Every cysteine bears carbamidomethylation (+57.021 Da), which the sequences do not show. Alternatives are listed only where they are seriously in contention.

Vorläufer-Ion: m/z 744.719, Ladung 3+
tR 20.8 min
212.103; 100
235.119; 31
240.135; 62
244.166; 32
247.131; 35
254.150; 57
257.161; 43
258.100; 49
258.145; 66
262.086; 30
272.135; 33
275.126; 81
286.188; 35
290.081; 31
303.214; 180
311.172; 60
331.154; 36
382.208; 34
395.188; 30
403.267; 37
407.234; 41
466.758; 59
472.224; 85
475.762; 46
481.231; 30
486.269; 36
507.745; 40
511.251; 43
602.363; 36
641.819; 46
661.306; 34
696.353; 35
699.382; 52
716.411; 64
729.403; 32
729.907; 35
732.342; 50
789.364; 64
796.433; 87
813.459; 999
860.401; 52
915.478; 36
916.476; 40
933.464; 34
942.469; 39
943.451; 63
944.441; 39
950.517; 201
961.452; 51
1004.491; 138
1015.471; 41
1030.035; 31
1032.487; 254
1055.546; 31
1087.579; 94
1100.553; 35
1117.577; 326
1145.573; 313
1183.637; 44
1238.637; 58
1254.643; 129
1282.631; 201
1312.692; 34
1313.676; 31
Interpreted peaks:
- y7, 813.459
- a11, 1117.577
- b11, 1145.573
- b10, 1032.487
- b12, 1282.631
- y8, 950.517
- y2, 303.214
- a10, 1004.491
- a12, 1254.643
- internal-PN, 212.103
- y9, 1087.579
- y7-17, 796.433
- b9-18(2+), 472.224
- internal-HH, 275.126
- internal-EK, 258.145
- b7, 789.364
- y6, 716.411
- internal-EK-18, 240.135
- internal-PNV, 311.172
- y8-18(2+), 466.758
- b8, 860.401
- y6-17, 699.382
- b9, 961.452
- b6, 732.342
- b12(2+), 641.819
- y8(2+), 475.762
- y10-17, 1183.637
- internal-PNVAE, 511.251
- y7(2+), 407.234
- b10-18(2+), 507.745
- b5(2+), 331.154
- y4-17, 486.269
- y5, 602.363
- internal-HH-28, 247.131
- y2-17, 286.188
- internal-PNVA, 382.208
- b5, 661.306
- b2, 272.135
- internal-HP, 235.119
- b9(2+), 481.231
- b7(2+), 395.188
Putative peptide: RDQNFAGATAIHHPNVAEKR (99%)
Formula: C95H150N34O29
Calculated mass: 2231.1308 Da
Explained intensity: 83%
Cleavages seen: 13 of 19
Protein: Lysyl endopeptidase (Q7M135)
Residues whose order the peaks leave open: R1-D2, Q3-F5, V16-E18, K19-R20

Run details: Material from Homo sapiens was analysed. Sample details: material: cells (anti-HA immunoprecipitate); genotype: empty vector; treatment: GFP control; medium: DMEM high glucose with 10% FBS; extract: anti-HA pull-down, on-bead tryptic digest. The digestion used trypsin. Tandem mass spectra were obtained on Q Exactive by means of HCD fragmentation.